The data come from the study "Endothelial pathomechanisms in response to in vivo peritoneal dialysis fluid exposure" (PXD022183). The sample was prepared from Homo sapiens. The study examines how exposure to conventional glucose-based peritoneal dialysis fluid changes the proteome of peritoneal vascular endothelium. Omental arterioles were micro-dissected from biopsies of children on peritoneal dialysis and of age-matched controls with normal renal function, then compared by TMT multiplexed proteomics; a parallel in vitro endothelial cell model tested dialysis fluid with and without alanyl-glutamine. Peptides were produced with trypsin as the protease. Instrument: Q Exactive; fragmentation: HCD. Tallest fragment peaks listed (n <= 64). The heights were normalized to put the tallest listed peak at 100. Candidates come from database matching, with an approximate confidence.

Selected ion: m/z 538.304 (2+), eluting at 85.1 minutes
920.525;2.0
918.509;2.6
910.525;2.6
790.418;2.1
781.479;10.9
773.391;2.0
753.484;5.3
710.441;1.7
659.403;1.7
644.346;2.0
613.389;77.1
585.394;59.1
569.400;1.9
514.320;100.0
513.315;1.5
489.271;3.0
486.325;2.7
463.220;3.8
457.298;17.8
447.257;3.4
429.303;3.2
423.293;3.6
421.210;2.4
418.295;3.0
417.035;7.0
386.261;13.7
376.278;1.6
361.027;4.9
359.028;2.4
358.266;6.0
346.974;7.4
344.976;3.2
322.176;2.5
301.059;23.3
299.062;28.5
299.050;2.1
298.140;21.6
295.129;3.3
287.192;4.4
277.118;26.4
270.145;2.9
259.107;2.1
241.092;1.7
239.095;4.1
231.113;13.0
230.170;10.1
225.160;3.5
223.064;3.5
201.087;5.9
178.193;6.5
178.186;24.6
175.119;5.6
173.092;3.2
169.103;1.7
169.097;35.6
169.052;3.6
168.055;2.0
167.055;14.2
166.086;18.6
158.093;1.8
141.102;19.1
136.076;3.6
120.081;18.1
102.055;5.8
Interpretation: [TMT6plex]-GVAGVPAEF
Posterior probability: 0.99
PTMs: a TMT 6/10/11-plex tag on the N-terminus
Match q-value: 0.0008
Precursor neutral mass: 1074.593 Da
Specificity: one end was not made by the enzyme
Labelled peaks: {"102.055": "E immonium", "120.081": "F immonium", "141.102": "PA-CO internal", "166.086": "y1+", "169.097": "PA internal", "173.092": "AE-CO internal", "201.087": "AE internal", "230.170": "intact tag", "277.118": "y2-H2O+", "287.192": "b1+", "295.129": "y2+", "298.140": "PAE internal", "358.266": "a2+", "386.261": "b2+", "429.303": "a3+", "457.298": "b3+", "463.220": "y4+", "486.325": "a4+", "514.320": "b4+", "585.394": "a5+", "613.389": "b5+", "710.441": "b6+", "753.484": "a7+", "781.479": "b7+", "910.525": "b8+"}